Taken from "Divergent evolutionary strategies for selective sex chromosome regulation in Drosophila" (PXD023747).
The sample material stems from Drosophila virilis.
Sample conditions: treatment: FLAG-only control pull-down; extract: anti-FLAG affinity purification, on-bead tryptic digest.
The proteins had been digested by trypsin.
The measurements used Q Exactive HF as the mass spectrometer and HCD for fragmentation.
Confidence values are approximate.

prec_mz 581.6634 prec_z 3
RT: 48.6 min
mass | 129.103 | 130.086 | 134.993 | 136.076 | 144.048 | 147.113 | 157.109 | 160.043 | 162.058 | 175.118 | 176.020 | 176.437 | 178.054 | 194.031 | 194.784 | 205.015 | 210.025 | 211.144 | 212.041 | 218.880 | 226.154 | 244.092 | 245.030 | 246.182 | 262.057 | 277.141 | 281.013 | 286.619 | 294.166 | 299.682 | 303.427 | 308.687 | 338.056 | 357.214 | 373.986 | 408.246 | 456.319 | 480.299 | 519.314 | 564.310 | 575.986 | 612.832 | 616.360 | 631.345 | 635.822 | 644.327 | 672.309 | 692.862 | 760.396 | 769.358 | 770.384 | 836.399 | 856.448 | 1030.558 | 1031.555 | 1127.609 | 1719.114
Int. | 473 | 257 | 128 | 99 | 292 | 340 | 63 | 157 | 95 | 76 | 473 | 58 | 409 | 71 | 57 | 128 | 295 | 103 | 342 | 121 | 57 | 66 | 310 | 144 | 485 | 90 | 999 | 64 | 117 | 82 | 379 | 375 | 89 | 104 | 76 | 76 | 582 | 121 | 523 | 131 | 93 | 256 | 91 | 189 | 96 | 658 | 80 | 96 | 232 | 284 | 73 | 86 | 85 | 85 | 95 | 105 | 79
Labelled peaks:
y1: 147.113
y2: 246.182
y4: 456.319
y9: 1030.558
y10: 1127.609
y10++: 564.310
y11++: 612.832
b2: 294.166
b4: 519.314
b5: 616.360
b5++: 308.687
b6++: 357.214
b11++: 644.327
b12++: 692.862
y1-H2O: 129.103
y1-NH3: 130.086
b2-NH3: 277.141
b5-H2O++: 299.682
b11-NH3++: 635.822
parent-NH3+++: 575.986
y9 M+1: 1031.555
Candidates:
* RHPKPPPTNFDPLVK | high, 99%
Elemental formula: C81H127N23O20
Calculated mass: 1741.9628 Da
Precursor error: +3.2 ppm
Intensity explained: 41%
Bond coverage: 8 of 14
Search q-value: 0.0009
Protein: Exosome complex exonuclease RRP44 (Dvir\GJ23805, B4LXN5)
Position in protein: 696-710
Neutral mass: 1741.968 Da
Residues the ladder does not order: R1-H2, P3-K4, P7-D11